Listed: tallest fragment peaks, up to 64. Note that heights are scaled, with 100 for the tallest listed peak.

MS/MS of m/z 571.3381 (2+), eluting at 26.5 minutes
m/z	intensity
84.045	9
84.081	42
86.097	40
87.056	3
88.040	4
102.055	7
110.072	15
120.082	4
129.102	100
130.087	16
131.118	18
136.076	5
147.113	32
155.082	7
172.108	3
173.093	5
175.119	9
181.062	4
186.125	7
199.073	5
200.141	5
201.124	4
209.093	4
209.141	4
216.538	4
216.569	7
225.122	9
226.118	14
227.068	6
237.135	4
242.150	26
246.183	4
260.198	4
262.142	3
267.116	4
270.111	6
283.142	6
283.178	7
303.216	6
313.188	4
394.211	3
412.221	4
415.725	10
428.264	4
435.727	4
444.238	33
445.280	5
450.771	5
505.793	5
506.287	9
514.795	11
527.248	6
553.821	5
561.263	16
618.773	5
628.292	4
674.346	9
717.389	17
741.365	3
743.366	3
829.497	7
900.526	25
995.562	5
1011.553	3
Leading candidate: LQASVRGPSVK (confident)
Modifications: none
Formula: C49H88N16O15
Precursor mass error: +0.1 ppm
Intensity explained: 53%
Cleavages seen: 5 of 10
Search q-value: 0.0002
From protein: B-cell receptor-associated protein 31 (Bcap31, Q61335)
Taxon: Mus musculus
Stretches of unproven order: S4-S9
Peak labels: 84.05 = immonium Q-NH3, 84.08 = immonium K-NH3, 86.10 = immonium L/I, 129.10 = y1-H2O, 130.09 = y1-NH3, 147.11 = y1, 225.12 = b2-NH3, 242.15 = b2, 246.18 = y2, 313.19 = b3, 450.77 = y9++, 505.79 = y10-H2O++, 506.29 = y10-NH3++, 514.80 = y10++, 829.50 = y8, 900.53 = y9, 995.56 = b10, 1011.55 = y10-NH3

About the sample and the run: Source organism: Mus musculus. Conditions of this sample: strain: NRAS-mutated mouse melanoma cells; material: cultured melanoma cells; medium: HAM F-12 with 10% fetal bovine serum; extract: anti-ARAF immunoprecipitation, on-bead tryptic digest. Digestion was done with trypsin. The measurements used Q Exactive HF-X as the mass spectrometer and HCD for fragmentation.